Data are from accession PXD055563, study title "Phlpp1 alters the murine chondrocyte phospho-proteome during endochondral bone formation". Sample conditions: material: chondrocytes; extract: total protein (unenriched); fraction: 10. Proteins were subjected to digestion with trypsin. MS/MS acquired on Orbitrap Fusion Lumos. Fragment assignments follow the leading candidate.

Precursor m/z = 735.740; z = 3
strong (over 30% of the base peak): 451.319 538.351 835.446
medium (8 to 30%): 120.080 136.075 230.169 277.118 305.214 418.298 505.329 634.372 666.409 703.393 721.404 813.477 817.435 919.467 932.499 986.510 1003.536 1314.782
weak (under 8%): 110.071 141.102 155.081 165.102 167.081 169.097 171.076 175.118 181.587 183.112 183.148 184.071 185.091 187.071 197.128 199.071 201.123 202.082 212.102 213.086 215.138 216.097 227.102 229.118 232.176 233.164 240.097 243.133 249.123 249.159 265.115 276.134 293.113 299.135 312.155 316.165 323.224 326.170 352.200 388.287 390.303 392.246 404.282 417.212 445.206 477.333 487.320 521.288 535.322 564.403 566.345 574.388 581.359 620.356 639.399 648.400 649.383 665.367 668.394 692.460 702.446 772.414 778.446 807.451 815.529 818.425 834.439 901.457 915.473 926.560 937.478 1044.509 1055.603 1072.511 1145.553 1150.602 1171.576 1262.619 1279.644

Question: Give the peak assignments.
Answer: 451.319 = y1 +K[+304.2071]; 538.351 = y2 +S; 666.409 = y3 +Q; 813.477 = y4 +F; 926.560 = y5 +I; 1055.603 = y6 +E; 392.246 = b1 +[+304.2071]-S; 505.329 = b2 +L; 634.372 = b3 +E; 721.404 = b4 +S; 835.446 = b5 +N; 932.499 = b6 +P; 1003.536 = b7 +A; 1150.602 = b8 +F; 1279.644 = b9 +E; 648.400 = y3-H2O; 649.383 = y3-NH3; 487.320 = b2-H2O; 703.393 = b4-H2O; 817.435 = b5-H2O; 818.425 = b5-NH3; 915.473 = b6-NH3; 986.510 = b7-NH3; 1262.619 = b9-NH3; 477.333 = a2; 807.451 = a5; 141.102 = int. PA-CO; 169.097 = int. PA; 184.071 = int. SN-H2O; 202.082 = int. SN; 212.102 = int. NP; 215.138 = int. LE-CO; 216.097 = int. QS; 243.133 = int. LE; 249.123 = int. FE-CO; 276.134 = int. FQ; 277.118 = int. FE; 299.135 = int. SNP; 316.165 = int. PAF; 445.206 = int. PAFE; 120.080 = imm F; 305.214 = tag ion

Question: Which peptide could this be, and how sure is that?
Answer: [+304.2071]-SLESNPAFEIFQSK[+304.2071], very high

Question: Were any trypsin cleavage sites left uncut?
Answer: Zero missed sites.